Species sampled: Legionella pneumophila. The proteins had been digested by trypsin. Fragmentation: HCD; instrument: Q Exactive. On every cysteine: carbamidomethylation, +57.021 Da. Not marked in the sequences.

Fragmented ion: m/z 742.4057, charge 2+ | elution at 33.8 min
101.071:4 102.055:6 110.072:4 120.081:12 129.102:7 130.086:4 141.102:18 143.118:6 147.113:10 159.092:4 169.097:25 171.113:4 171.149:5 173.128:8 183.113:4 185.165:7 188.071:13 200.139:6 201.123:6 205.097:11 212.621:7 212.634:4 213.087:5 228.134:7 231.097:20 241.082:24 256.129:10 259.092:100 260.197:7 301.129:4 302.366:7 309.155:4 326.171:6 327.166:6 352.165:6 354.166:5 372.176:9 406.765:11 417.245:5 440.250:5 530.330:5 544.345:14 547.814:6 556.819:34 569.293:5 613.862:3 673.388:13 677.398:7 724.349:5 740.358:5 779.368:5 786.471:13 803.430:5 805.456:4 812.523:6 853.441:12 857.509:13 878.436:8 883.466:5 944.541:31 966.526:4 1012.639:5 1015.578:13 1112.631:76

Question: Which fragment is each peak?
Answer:
  147.113 y1 +K
  260.197 y2 +I
  544.345 y5 +GNI
  673.388 y6 +E
  786.471 y7 +L
  857.509 y8 +A
  944.541 y9 +S
  1015.578 y10 +A
  1112.631 y11 +P
  556.819 y11^2
  259.092 b2 +EE
  372.176 b3 +I
  129.102 y1-18
  130.086 y1-17
  547.814 y11-18^2
  241.082 b2-18
  354.166 b3-18
  102.055 a1
  231.097 a2
  141.102 int PA-28
  169.097 int PA
  200.139 int NI-28
  228.134 int NI
  256.129 int PAS
  327.166 int PASA
  440.250 int PASAL
  569.293 int PASALE

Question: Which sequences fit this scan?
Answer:
1. EEIPASALEGNIIK (confidence 99%)